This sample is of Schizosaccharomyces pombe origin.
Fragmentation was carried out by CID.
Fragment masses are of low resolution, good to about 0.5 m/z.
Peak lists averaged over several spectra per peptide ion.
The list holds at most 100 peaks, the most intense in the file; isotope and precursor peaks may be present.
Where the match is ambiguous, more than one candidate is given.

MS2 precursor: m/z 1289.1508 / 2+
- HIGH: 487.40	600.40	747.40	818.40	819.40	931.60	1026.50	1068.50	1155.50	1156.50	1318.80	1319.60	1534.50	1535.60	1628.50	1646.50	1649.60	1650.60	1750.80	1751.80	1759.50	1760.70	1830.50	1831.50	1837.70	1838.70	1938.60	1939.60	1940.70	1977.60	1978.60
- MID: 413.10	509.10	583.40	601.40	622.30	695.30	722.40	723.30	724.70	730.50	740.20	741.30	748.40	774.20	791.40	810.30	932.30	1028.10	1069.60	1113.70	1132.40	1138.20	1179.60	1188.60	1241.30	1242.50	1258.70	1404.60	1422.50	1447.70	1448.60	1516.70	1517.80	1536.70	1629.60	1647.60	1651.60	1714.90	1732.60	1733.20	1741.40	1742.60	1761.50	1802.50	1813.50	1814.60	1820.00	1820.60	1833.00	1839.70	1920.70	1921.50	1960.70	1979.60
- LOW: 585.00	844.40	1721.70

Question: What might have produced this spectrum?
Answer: NAQVILTSTDSEYSHLAFINTPR [99%]

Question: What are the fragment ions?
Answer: 600.40: y_5 | 747.40: y_6 +F | 818.40: y_7 +A | 931.60: y_8 +L | 1068.50: y_9 +H | 1155.50: y_10 +S | 1318.80: y_11 +Y | 1447.70: y_12 +E | 724.70: y_12²⁺ | 1534.50: y_13 +S | 1649.60: y_14 +D | 1750.80: y_15 +T | 1837.70: y_16 +S | 1938.60: y_17 +T | 1132.40: y_20²⁺ +VIL | 413.10: b_4 | 740.20: b_7 +ILT | 1422.50: b_13 | 1646.50: b_15 +SH | 1759.50: b_16 +L | 1830.50: b_17 +A | 1977.60: b_18 +F | 583.40: y_5-NH3 | 1516.70: y_13-H2O | 1732.60: y_15-H2O | 1920.70: y_17-H2O | 509.10: b_5-NH3 | 622.30: b_6-NH3 | 722.40: b_7-H2O | 723.30: b_7-NH3 | 810.30: b_8-NH3 | 1404.60: b_13-H2O | 1628.50: b_15-H2O | 1960.70: b_18-NH3 | 1026.50: b_10-NH3 or y_18²⁺ | 601.40: y_5 M+1 | 748.40: y_6 M+1 | 819.40: y_7 M+1 | 1069.60: y_9 M+1 | 1156.50: y_10 M+1 | 1448.60: y_12 M+1 | 1535.60: y_13 M+1 | 1647.60: b_15 M+1 | 1650.60: y_14 M+1 | 1751.80: y_15 M+1 | 1760.70: b_16 M+1 | 1831.50: b_17 M+1 | 1838.70: y_16 M+1 | 1921.50: y_17-H2O M+1 | 1939.60: y_17 M+1 | 1978.60: b_18 M+1

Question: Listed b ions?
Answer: b4, b7, b13, b15, b16, b17 and b18.

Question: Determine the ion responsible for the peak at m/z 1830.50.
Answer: You are looking at b_17 at m/z 1830.50, which corresponds to the first 17 residues (NAQVILTSTDSEYSHLA), charge 1+.

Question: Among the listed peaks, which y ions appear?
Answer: y5, y6, y7, y8, y9, y10, y11, y12, y13, y14, y15, y16, y17 and y20.